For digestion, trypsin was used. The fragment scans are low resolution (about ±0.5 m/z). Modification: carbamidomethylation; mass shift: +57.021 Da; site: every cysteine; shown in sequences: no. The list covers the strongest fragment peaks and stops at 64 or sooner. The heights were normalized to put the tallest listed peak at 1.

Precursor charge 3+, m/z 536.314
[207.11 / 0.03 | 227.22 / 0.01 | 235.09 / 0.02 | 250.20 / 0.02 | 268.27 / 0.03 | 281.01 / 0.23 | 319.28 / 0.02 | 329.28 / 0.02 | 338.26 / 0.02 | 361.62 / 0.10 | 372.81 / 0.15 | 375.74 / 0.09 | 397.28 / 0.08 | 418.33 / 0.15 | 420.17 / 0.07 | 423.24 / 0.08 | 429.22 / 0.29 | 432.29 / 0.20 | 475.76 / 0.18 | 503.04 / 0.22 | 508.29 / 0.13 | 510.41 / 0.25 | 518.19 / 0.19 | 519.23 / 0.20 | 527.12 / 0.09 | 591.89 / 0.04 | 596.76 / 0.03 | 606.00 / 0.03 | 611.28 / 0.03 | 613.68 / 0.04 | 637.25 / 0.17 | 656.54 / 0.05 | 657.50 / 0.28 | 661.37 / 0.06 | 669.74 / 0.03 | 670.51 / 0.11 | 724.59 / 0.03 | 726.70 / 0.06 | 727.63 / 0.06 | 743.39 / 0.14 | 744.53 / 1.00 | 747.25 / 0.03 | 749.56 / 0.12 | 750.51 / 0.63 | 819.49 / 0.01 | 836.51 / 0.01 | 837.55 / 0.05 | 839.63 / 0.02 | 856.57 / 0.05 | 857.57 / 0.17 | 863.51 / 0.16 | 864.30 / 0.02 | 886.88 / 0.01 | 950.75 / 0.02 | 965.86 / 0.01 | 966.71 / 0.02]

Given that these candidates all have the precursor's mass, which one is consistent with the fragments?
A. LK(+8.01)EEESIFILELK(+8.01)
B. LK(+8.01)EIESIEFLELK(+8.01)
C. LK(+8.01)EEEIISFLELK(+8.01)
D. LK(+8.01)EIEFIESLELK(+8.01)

Answer: C
Counting the matched b and y ions gives 13 for A, 12 for B, 23 for C and 10 for D.

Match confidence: high
Fragment assignments:
268.27: y2
397.28: y3
510.41: y4
657.50: y5
329.28: y5^2
744.53: y6
372.81: y6^2
857.57: y7
429.22: y7^2
508.29: b4
637.25: b5
750.51: b6
375.74: b6^2
863.51: b7
432.29: b7^2
475.76: b8^2
423.24: b7-H2O^2
661.37: b11-H2O^2
670.51: b11^2 or y11-H2O^2